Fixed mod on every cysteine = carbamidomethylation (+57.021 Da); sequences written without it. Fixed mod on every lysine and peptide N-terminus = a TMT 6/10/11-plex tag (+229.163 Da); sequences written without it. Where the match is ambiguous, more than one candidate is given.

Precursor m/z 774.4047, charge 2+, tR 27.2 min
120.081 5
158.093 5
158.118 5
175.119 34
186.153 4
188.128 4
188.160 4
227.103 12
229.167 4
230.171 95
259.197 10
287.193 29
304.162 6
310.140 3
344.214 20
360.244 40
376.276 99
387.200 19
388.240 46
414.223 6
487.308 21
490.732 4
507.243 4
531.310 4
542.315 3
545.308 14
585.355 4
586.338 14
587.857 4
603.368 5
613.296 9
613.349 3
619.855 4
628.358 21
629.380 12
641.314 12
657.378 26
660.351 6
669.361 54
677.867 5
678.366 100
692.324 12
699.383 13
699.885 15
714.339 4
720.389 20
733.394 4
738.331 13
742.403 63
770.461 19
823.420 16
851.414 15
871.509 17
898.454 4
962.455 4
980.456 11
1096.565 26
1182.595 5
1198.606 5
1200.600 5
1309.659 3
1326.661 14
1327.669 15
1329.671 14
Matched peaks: 175.12 y1, 304.16 y2, 962.46 y8, 287.19 b1, 388.24 b2, 586.34 b4, 657.38 b5, 770.46 b6, 871.51 b7, 158.09 y1-NH3, 387.20 y3-CH4SO, 613.30 y5-CH4SO, 714.34 y6-CH4SO, 1096.57 y10-CH4SO, 259.20 a1, 360.24 a2, 629.38 a5, 742.40 p-CH4SO^2, 230.17 intact tag
Peptide candidates:
1) GTPTAITPEM[+15.9949]ER (secure)
Elemental formula: C62[13C]4H111N16[15N]O23S
Calculated monoisotopic mass: 1546.7864 Da
Error: +5.5 ppm
Backbone bonds with an ion: 8 of 11
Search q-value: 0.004
From protein: Nebulin (Neb, A0A571BF58)
Residues: 7013-7024
Organism: Mus musculus
Observed mass: 1546.795 Da

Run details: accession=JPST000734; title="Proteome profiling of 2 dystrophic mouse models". Derived from Mus musculus. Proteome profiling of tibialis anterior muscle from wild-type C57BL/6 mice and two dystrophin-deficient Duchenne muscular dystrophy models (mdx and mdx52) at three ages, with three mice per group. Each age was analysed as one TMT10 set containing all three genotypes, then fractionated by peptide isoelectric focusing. Sample details: strain: C57BL/6 background; material: tibialis anterior muscle; health: mixed: healthy and Duchenne muscular dystrophy models; time: 80 weeks of age; multiplexed genotypes: wild type, mdx, mdx52 (3 mice each); fraction: IEF fraction 54. The peptides result from digestion with trypsin. Instrument: Q Exactive (fragmentation by HCD).